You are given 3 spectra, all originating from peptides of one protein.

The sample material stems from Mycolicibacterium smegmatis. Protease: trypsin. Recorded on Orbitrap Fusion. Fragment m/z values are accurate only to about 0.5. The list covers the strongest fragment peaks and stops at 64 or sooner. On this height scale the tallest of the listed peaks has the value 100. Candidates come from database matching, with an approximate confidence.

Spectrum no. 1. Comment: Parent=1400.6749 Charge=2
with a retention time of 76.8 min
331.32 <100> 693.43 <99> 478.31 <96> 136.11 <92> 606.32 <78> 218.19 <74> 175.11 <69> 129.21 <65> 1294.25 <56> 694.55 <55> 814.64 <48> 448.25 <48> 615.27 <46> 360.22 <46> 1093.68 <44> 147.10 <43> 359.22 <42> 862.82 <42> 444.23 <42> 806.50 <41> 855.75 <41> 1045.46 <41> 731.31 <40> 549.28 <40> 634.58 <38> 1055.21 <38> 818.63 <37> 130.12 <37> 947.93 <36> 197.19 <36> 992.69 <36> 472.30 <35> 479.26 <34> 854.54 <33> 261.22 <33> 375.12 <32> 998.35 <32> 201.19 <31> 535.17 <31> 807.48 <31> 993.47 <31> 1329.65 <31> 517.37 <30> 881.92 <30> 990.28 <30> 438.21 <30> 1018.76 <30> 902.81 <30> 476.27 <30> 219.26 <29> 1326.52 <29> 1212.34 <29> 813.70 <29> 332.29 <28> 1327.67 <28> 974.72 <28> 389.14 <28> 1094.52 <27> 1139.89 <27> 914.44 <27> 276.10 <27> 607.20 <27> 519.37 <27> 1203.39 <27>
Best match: LTYGAQDLSQHDSGAYTGEISGAFLAK
Conf.: 0.99
Not ruled out: none in contention
Fragment ions:
129.21: y1-18
136.11: imm Y
147.10: y1
197.19: b2-18
218.19: y2
331.32: y3
360.22: b3-18
478.31: y4
479.26: y4 13C
549.28: y5
606.32: y6
607.20: y6 13C
634.58: b6
693.43: y7
694.55: y7 13C
731.31: b7-18
806.50: y8
974.72: y10-18
992.69: y10
1093.68: y11
1094.52: y11 13C
1203.39: y24-18(2+)
1212.34: y24(2+)
1329.65: b12

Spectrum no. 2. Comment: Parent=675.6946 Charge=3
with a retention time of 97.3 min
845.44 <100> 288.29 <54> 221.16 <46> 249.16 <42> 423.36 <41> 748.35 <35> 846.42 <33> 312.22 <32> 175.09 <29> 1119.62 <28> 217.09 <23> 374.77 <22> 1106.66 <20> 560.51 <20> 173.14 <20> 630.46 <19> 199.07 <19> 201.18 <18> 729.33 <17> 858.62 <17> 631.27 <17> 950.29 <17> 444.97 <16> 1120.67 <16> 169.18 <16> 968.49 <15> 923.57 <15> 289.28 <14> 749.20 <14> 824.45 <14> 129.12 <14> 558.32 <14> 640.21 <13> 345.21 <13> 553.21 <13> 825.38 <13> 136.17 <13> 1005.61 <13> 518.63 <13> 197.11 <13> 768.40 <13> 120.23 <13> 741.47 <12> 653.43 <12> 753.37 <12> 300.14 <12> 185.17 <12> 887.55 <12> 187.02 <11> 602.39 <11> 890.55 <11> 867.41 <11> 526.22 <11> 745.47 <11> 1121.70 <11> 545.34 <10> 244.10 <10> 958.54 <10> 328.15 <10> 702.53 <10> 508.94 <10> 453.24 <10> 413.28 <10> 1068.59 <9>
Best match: YFDKVDVTVIPPFTDLR
Conf.: 0.99
Not ruled out: none in contention
Fragment ions:
120.23: imm F
175.09: y1
288.29: y2
374.77: y6(2+)
423.36: y7(2+)
630.46: b11-18(2+)
653.43: b5
748.35: y6
749.20: y6 13C
768.40: b6
845.44: y7
846.42: y7 13C
867.41: b7
958.54: y8
968.49: b8

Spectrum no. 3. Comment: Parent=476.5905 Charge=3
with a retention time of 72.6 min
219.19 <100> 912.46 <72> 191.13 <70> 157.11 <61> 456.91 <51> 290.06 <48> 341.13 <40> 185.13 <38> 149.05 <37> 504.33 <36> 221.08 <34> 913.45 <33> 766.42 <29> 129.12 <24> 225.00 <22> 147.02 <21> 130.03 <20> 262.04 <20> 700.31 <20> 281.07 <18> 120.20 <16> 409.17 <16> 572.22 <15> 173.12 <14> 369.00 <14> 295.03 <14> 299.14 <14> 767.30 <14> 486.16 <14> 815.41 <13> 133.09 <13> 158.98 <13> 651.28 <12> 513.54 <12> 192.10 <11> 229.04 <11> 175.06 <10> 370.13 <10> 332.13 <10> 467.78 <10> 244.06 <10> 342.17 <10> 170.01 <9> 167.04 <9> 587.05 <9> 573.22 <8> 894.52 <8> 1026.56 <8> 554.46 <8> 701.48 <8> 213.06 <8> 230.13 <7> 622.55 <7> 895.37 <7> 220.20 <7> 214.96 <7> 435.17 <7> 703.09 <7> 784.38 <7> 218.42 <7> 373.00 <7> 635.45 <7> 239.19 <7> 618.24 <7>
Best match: IAFALPDKYFDK
Conf.: 0.99
Not ruled out: none in contention
Fragment ions:
129.12: y1-18
147.02: y1
157.11: a2
167.04: b2-18
185.13: b2
244.06: y2-18
262.04: y2
332.13: b3
409.17: y3
456.91: y7(2+)
504.33: y8-18(2+)
513.54: y8(2+)
572.22: y4
622.55: y10(2+)
700.31: y5
701.48: y5 13C
815.41: y6
912.46: y7
913.45: y7 13C

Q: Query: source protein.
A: Triosephosphate isomerase (tpiA, A0QWW4).

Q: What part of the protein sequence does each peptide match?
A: IAFALPDKYFDK (27-38), YFDKVDVTVIPPFTDLR (35-51), LTYGAQDLSQHDSGAYTGEISGAFLAK (64-90).

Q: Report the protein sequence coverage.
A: Of 261 residues, they cover 52 (20%).